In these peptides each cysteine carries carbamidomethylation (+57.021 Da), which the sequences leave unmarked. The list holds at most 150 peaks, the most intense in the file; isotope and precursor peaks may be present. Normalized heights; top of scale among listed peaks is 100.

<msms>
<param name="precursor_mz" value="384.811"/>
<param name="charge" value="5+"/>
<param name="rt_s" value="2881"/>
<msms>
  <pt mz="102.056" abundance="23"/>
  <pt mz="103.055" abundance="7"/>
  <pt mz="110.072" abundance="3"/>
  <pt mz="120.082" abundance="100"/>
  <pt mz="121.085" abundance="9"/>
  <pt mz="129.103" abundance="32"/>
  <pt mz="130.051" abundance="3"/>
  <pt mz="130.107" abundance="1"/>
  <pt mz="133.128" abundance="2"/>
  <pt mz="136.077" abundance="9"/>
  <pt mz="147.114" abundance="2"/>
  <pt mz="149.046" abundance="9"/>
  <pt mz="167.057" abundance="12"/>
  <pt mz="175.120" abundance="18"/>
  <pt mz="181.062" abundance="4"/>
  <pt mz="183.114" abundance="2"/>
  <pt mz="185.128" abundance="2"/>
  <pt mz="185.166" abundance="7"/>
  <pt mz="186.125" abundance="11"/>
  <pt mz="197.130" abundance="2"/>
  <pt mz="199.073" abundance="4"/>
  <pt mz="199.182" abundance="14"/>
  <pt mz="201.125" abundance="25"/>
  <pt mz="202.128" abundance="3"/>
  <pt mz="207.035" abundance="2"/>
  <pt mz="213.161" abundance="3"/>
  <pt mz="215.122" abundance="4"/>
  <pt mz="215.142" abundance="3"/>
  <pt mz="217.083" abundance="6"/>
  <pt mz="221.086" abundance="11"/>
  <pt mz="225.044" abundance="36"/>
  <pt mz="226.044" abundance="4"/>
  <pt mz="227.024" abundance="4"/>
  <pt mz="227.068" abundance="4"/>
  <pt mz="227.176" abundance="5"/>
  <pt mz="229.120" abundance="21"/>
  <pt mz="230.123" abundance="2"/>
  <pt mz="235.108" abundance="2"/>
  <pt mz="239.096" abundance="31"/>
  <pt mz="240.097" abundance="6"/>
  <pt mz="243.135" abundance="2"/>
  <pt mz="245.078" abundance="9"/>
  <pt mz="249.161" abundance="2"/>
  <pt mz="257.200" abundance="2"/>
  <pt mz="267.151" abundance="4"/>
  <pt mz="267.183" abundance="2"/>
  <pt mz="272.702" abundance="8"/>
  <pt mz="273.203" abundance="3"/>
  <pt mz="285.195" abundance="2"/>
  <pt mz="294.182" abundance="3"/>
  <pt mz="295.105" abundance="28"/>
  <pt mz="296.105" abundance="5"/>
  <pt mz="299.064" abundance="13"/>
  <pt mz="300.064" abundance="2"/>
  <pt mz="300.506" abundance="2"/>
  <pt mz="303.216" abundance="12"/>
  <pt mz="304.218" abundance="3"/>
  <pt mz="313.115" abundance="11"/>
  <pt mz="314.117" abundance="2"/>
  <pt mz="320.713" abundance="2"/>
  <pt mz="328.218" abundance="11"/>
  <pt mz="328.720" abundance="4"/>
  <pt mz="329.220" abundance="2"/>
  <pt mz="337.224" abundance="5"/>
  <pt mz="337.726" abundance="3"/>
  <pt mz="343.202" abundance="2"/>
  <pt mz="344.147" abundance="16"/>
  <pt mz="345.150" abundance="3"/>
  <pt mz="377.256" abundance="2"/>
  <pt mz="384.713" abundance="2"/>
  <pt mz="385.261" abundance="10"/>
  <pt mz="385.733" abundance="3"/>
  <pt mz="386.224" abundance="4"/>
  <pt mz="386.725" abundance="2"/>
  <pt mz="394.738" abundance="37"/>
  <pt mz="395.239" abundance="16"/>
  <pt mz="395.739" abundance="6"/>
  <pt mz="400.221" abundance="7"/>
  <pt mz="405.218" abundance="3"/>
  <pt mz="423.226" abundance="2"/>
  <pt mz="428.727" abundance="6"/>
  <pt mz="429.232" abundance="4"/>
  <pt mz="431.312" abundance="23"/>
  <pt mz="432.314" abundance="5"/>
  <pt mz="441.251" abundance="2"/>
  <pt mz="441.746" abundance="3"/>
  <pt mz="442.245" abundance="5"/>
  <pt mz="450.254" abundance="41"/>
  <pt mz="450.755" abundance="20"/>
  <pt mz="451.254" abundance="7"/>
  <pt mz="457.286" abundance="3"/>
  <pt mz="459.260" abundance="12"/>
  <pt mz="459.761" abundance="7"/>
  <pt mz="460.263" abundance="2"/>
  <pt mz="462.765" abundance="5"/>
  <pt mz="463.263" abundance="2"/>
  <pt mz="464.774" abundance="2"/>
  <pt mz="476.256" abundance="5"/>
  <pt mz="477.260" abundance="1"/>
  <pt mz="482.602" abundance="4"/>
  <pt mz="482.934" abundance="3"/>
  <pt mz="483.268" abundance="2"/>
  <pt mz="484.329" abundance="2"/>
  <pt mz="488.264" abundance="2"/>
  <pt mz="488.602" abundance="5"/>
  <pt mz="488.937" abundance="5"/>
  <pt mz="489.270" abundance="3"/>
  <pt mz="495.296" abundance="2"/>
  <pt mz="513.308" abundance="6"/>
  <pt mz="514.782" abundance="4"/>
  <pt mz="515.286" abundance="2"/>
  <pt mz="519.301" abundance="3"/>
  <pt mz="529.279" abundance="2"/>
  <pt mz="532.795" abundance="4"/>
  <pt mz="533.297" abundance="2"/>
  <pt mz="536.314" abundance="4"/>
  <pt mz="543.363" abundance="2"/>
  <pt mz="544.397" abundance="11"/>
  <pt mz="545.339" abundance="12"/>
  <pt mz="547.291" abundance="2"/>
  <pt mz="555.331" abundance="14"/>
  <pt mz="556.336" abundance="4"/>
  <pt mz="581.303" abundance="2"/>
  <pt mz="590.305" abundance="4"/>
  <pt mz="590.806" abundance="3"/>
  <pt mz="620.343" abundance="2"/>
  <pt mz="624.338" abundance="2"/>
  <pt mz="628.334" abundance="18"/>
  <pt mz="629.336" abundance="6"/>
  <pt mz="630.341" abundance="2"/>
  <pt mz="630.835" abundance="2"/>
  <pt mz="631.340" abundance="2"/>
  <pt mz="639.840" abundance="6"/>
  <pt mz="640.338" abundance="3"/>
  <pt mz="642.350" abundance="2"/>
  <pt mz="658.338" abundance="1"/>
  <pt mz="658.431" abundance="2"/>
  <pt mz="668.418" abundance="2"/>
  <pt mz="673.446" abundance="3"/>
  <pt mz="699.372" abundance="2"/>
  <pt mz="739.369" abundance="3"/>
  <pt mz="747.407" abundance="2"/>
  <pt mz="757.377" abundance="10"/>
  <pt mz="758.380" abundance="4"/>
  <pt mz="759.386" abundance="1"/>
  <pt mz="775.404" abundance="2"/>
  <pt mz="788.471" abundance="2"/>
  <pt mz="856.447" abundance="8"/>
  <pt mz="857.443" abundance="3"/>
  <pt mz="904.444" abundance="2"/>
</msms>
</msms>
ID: VEDLGKVDFEDEIKKR - 99%
Modifications: none; Monoisotopic mass: 1919.0000 Da; Share of listed intensity explained: 54%; Cleavages seen: 13 of 15; Protein: WD repeat-containing protein 48 (WDR48, Q8TAF3); Organism: Homo sapiens; Order not shown by the fragments: V1-E2, G5-K6
What each peak is:
175.120,y(1)
303.216,y(2)
431.312,y(3)
544.397,y(4)
272.702,y(4)^2
673.446,y(5)
337.224,y(5)^2
788.471,y(6)
394.738,y(6)^2
459.260,y(7)^2
532.795,y(8)^2
590.305,y(9)^2
639.840,y(10)^2
488.602,y(12)^3
229.120,b(2)
344.147,b(3)
642.350,b(6)
856.447,b(8)
428.727,b(8)^2
328.218,y(5)-H2O^2
450.254,y(7)-H2O^2
581.303,y(9)-H2O^2
630.835,y(10)-H2O^2
624.338,b(6)-H2O
201.125,a(2)
186.125,int. GK
215.142,int. EI-CO
217.083,int. ED-CO
227.068,int. ED-H2O
243.135,int. EI
245.078,int. ED
257.200,int. KK
285.195,int. GKV
343.202,int. KVD
400.221,int. GKVD
102.056,imm(E)
120.082,imm(F)
121.085,imm(F)+i
202.128,a(2)+i
230.123,b(2)+i
273.203,y(4)^2+i
304.218,y(2)+i
328.720,y(5)-H2O^2+i
329.220,y(5)-H2O^2+2i
337.726,y(5)^2+i
345.150,b(3)+i
395.239,y(6)^2+i
395.739,y(6)^2+2i
429.232,b(8)^2+i
432.314,y(3)+i
450.755,y(7)-H2O^2+i
451.254,y(7)-H2O^2+2i
459.761,y(7)^2+i
460.263,y(7)^2+2i
488.937,y(12)^3+i
489.270,y(12)^3+2i
533.297,y(8)^2+i
590.806,y(9)^2+i
631.340,y(10)-H2O^2+i
640.338,y(10)^2+i
857.443,b(8)+i

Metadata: The sample analysed here came from Homo sapiens. Conditions of this sample: extract: whole proteome; method: triplex SILAC (light/medium/heavy), basic reversed-phase fractionation, Q Exactive; silac mix: light DMSO, medium lenalidomide 1 uM, heavy lenalidomide 10 uM; fraction: 20. Protease: trypsin. The spectra were recorded with HCD fragmentation.